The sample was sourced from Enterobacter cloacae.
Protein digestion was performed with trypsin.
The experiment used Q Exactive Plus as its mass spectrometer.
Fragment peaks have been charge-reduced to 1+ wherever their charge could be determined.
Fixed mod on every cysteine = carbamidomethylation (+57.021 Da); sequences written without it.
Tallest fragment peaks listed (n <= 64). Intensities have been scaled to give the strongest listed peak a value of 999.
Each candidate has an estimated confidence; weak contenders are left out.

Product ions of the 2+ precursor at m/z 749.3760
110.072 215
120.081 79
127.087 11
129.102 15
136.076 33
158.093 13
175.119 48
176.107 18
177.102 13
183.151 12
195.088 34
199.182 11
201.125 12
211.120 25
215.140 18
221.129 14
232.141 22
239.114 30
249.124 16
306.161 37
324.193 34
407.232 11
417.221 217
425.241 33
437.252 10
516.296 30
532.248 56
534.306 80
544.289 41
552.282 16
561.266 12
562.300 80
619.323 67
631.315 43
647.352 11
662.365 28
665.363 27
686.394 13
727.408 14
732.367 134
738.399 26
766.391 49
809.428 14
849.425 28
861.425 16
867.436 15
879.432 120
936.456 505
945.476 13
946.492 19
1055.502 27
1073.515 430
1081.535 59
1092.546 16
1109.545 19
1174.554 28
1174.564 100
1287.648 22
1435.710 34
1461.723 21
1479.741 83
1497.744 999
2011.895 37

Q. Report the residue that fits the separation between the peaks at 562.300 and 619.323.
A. Subtraction gives 57.023, which matches the residue mass of glycine (G) (57.021).

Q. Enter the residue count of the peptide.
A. Residue count: 14.

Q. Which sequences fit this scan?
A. (pyro)-QVLTHGFTVDGQGR (near certain, 99%)

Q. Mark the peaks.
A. 1497.744 parent | 936.456 y9 | 1073.515 y10 | 417.221 y4 | 110.072 imm. H | 732.367 y7 | 879.432 y8 | 1174.564 y11 | 534.306 a5 | 562.300 b5 | 120.081 imm. F | 619.323 b6 | 1081.535 b10 | 532.248 y5 | 766.391 b7 | 175.119 y1 | 631.315 y6 | 544.289 b5-H2O | 195.088 internal HG | 324.193 b3 | 425.241 b4 | 239.114 internal TH | 849.425 b8-H2O | 1055.502 y10-H2O | 738.399 a7 | 211.120 internal TH-CO | 1287.648 y12 | 232.141 y2 | 215.140 internal LT | 861.425 y8-H2O | 249.124 internal FT | 867.436 b8 | 221.129 internal FT-CO | 158.093 y1-NH3 | 561.266 b11-NH3++ | 201.125 internal TV | 407.232 b4-H2O

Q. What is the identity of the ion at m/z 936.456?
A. The signal at m/z 936.456 is annotated y9: the last 9 residues (GFTVDGQGR), charge 1+.